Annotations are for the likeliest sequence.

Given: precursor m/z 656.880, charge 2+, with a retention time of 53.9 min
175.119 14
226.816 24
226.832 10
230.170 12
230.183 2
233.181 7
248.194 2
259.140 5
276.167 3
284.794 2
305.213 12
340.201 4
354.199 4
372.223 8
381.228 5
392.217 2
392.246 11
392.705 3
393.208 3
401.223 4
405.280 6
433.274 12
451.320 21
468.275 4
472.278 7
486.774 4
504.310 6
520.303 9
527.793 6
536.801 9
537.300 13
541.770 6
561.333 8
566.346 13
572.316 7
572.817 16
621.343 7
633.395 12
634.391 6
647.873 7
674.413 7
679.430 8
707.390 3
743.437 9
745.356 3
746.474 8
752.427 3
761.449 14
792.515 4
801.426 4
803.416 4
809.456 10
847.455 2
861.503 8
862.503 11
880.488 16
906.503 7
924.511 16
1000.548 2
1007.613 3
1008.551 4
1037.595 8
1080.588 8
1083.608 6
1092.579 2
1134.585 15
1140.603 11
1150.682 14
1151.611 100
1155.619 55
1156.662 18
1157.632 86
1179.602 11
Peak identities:
880.488	y8+
924.511	b6+
761.449	b5+
175.119	y1+
433.274	b1+
305.213	cleaved tag
809.456	y7+
743.437	b5-H2O+
561.333	b3+
372.223	y3-NH3+
1037.595	b7+
621.343	y5-H2O+
647.873	p-H2O++
906.503	b6-H2O+
674.413	b4+
504.310	b2+
405.280	a1+
259.140	y2-NH3+
752.427	y6+
276.167	y2+
Interpretation: [+304.2071]-QAGLSYITR
Estimated probability: 99%
Modifications: a TMTpro tag on the N-terminus
Molecular formula: C52[13C]7H98N14[15N]2O17
Calculated mass: 1311.7471 Da
Explained intensity: 22%
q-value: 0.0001

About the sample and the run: Peptides were generated by digestion with trypsin. The experiment used Orbitrap Fusion Lumos as its mass spectrometer.